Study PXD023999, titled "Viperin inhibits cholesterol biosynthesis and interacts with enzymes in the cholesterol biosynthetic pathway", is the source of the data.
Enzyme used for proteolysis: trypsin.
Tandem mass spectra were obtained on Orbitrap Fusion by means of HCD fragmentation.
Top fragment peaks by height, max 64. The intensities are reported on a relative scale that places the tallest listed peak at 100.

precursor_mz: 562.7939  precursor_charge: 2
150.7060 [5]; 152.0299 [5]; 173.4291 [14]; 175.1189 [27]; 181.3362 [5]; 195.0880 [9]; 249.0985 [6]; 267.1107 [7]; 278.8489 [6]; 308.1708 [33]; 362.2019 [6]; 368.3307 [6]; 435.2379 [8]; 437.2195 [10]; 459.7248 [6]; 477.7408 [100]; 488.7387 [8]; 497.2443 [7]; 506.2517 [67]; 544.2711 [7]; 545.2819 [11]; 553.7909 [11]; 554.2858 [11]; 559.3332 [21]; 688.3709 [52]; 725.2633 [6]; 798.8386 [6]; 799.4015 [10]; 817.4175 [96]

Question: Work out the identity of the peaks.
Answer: 175.1189 is y(1) +R; 559.3332 is y(4) +QQK; 688.3709 is y(5) +E; 817.4175 is y(6) +E; 477.7408 is y(7)(2+) +H; 506.2517 is y(8)(2+) +G; 308.1708 is b(3) +LGH; 437.2195 is b(4) +E; 799.4015 is y(6)-H2O; 497.2443 is y(8)-H2O(2+); 553.7909 is parent-H2O(2+); 554.2858 is parent-NH3(2+); 195.0880 is int. GH; 249.0985 is int. HE-H2O; 267.1107 is int. HE

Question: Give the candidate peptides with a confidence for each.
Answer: LGHEEQQKR
Match confidence: 99%

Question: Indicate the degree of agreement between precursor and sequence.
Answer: The calculated m/z comes out at 562.7940, for an error of -0.2 ppm.